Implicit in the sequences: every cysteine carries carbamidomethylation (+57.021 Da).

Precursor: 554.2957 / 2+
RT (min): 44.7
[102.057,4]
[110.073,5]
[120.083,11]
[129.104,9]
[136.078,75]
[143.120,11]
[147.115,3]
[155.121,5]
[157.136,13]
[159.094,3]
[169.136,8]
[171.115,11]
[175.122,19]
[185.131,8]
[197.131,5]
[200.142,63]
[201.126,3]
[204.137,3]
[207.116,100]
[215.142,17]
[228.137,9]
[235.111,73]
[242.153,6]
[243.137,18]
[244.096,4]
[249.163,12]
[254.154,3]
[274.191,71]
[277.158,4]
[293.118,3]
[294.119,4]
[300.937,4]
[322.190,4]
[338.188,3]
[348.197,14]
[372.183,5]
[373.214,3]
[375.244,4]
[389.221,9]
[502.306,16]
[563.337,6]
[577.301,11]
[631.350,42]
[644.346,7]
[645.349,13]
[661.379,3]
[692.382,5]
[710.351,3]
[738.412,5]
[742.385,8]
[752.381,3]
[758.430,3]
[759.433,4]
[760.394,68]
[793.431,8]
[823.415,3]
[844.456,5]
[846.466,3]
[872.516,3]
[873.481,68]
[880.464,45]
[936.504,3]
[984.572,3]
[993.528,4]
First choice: AYLEEIDVR
Estimated confidence: 0.99
Chemical formula: C49H78N12O17
Cleavages seen: 7 of 8
Neutral mass: 1106.577 Da
Annotation: 102.057 is immonium E, 136.078 is immonium Y, 175.122 is y1, 207.116 is a2, 215.142 is internal-LE-CO, 235.111 is b2, 243.137 is internal-LE, 249.163 is internal-YL-CO, 274.191 is y2, 277.158 is internal-YL, 348.197 is b3, 372.183 is internal-LEE, 389.221 is y3, 502.306 is y4, 631.350 is y5, 742.385 is y6-H2O, 760.394 is y6, 873.481 is y7

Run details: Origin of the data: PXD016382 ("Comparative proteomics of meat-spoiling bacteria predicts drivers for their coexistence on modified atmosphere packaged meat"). Recorded for this sample: material: bacterial cells; medium: meat simulation medium; time: exponential growth phase. Digestion enzyme: trypsin. Mass spectrometer: Q Exactive HF-X. Fragmentation method: HCD.